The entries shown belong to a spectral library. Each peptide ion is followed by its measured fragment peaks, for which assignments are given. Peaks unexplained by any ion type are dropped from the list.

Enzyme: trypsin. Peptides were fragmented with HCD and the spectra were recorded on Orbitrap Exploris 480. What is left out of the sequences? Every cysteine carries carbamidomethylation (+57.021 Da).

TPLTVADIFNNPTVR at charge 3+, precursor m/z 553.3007
'120.081': 100 "imm. F"
'158.092': 23 "y1-NH3"
'171.113': 8 "a2"
'175.119': 13 "y1"
'199.106': 7 "b2"
'201.122': 9 "int TV"
'229.118': 9 "int DI"
'233.164': 11 "int IF-CO"
'261.158': 6 "int IF"
'312.194': 4 "b3"
'375.234': 7 "y3"
'387.188': 5 "int TVAD"
'454.274': 5 "y4-H2O"
'472.287': 43 "y4"
'494.298': 7 "b5-H2O"
'512.303': 5 "b5"
'586.331': 20 "y5"
'680.355': 10 "b7-H2O"
'683.341': 6 "y6-NH3"
'698.372': 30 "b7"
'700.373': 27 "y6"
'793.446': 8 "b8-H2O"
'811.451': 13 "b8"
'830.410': 6 "y7-NH3"
'847.434': 8 "y7"
Est. probability: 0.99

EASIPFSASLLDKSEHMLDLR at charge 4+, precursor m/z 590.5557
'102.055': 14 "a1"
'120.081': 26 "imm. F"
'173.092': 29 "a2"
'173.128': 50 "int SI-CO"
'175.119': 12 "y1"
'183.076': 17 "b2-H2O"
'201.087': 13 "b2"
'201.123': 15 "int SI"
'217.080': 9 "int SE"
'217.133': 70 "int PF-CO"
'245.128': 37 "int PF"
'270.108': 31 "b3-H2O"
'288.119': 19 "b3"
'288.203': 100 "y2"
'332.161': 14 "int PFS"
'383.193': 15 "b4-H2O"
'516.314': 11 "y4"
'564.795': 8 "y9++"
'622.306': 8 "y10++"
'647.358': 13 "y5"
'653.671': 23 "y17+++"
'678.851': 12 "y11++"
'778.908': 16 "y13++"
'784.413': 11 "y6"
'814.430': 23 "y14++"
'849.436': 6 "y15-NH3++"
'857.943': 61 "y15++"
'913.455': 6 "y7"
'931.478': 28 "y16++"
'980.009': 9 "y17++"
'1000.484': 13 "y8"
Est. probability: 0.99

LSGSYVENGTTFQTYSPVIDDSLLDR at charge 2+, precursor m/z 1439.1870
'175.119': 28 "y1"
'290.146': 15 "y2"
'395.155': 6 "int SGSY"
'403.230': 15 "y3"
'480.246': 7 "a5"
'490.231': 5 "b5-H2O"
'508.239': 8 "b5"
'516.319': 6 "y4"
'579.312': 8 "a6"
'589.298': 7 "b6-H2O"
'603.347': 28 "y5"
'607.310': 10 "b6"
'718.367': 26 "y6"
'736.349': 10 "b7"
'832.383': 5 "b8-H2O"
'833.397': 54 "y7"
'850.394': 10 "b8"
'890.397': 4 "b9-NH3"
'907.417': 6 "b9"
'946.484': 32 "y8"
'990.453': 7 "b10-H2O"
'1008.454': 7 "b10"
'1045.549': 5 "y9"
'1091.504': 8 "b11-H2O"
'1109.518': 6 "b11"
'1142.606': 100 "y10"
'1229.638': 86 "y11"
'1238.569': 6 "b12-H2O"
'1256.577': 6 "b12"
'1366.632': 5 "b13-H2O"
'1384.648': 4 "b13"
'1392.703': 41 "y12"
'1485.688': 6 "b14"
'1493.751': 49 "y13"
'1603.798': 4 "y14-H2O"
'1604.785': 11 "y14-NH3"
'1621.809': 31 "y14"
'1718.761': 6 "b16-NH3"
'1735.798': 4 "b16"
'1768.886': 25 "y15"
'1869.927': 21 "y16"
'2028.002': 15 "y18"
'2271.077': 8 "y20"
Est. probability: 0.99

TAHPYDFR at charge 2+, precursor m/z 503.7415
'110.071': 100 "imm. H"
'120.081': 10 "imm. F"
'136.076': 16 "imm. Y"
'145.097': 8 "a2"
'155.081': 24 "b2-H2O"
'175.119': 23 "y1"
'292.141': 9 "b3-H2O"
'310.151': 42 "b3"
'322.187': 62 "y2"
'417.699': 13 "y6++"
'697.330': 96 "y5"
Est. probability: 0.98

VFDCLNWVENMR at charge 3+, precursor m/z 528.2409
'102.055': 4 "imm. E"
'120.081': 41 "imm. F"
'159.092': 56 "imm. W"
'175.119': 20 "y1"
'201.123': 7 "int VE-CO"
'219.149': 24 "a2"
'229.118': 4 "int VE"
'244.092': 3 "int EN"
'247.144': 9 "b2"
'263.102': 3 "int FD"
'276.064': 9 "int DC"
'306.162': 3 "y2"
'362.171': 6 "b3"
'388.165': 3 "int CLN"
'420.203': 16 "y3"
'423.133': 5 "int FDC"
'522.203': 8 "b4"
'531.235': 8 "y4-H2O"
'549.244': 100 "y4"
'607.296': 4 "a5"
'635.286': 4 "b5"
'648.313': 43 "y5"
'749.332': 10 "b6"
'834.390': 17 "y6"
'948.438': 9 "y7"
Est. probability: 0.99

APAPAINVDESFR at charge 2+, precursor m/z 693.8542
'120.081': 4 "imm. F"
'141.102': 52 "a2"
'169.097': 100 "b2"
'175.119': 7 "y1"
'222.123': 6 "b3-H2O"
'240.134': 37 "b3"
'282.181': 8 "int PAI"
'337.188': 8 "b4"
'353.217': 3 "int APAI"
'396.226': 4 "int PAIN"
'408.227': 5 "b5"
'409.221': 7 "y3"
'493.313': 3 "a6"
'495.295': 3 "int PAINV"
'521.309': 5 "b6"
'538.261': 13 "y4"
'574.290': 64 "y10++"
'609.810': 9 "y11++"
'610.313': 10 "y11++ isotope"
'653.288': 18 "y5"
'658.336': 7 "y12++"
'658.838': 8 "y12++ isotope"
'752.356': 14 "y6"
'866.400': 49 "y7"
'979.482': 32 "y8"
'1050.522': 23 "y9"
'1147.573': 76 "y10"
'1218.611': 36 "y11"
Est. probability: 0.99